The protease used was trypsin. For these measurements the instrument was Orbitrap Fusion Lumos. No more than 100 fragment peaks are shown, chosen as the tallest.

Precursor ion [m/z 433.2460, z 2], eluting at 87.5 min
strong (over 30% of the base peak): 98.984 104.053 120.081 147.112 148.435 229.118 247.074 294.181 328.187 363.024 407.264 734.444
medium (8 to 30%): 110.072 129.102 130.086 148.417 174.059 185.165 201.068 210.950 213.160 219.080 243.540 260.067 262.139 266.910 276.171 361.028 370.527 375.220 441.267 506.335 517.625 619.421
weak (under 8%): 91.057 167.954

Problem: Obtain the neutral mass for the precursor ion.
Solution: The neutral mass is 864.477 Da, from (m/z − 1.00728) × 2.

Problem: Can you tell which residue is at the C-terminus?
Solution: The residue is lysine (K).

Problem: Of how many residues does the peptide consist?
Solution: It has 7 residues.

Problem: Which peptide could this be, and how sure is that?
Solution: MDLVLFK, 0.99

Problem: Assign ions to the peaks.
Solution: 147.112 = y1, 294.181 = y2, 407.264 = y3, 506.335 = y4, 619.421 = y5, 734.444 = y6, 247.074 = b2, 129.102 = y1-H2O, 130.086 = y1-NH3, 276.171 = y2-H2O, 219.080 = a2, 185.165 = LV-CO internal, 213.160 = LV internal, 229.118 = DL internal, 328.187 = DLV internal, 441.267 = DLVL internal, 104.053 = immonium M, 120.081 = immonium F

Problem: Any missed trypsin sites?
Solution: Missed cleavages: none.

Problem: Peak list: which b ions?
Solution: b2.

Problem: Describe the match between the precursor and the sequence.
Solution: A theoretical m/z of 433.2462 puts the error at -0.5 ppm.

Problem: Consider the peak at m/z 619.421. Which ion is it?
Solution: The ion y5 gives the peak at m/z 619.421; it corresponds to the last 5 residues (LVLFK), charge 1+.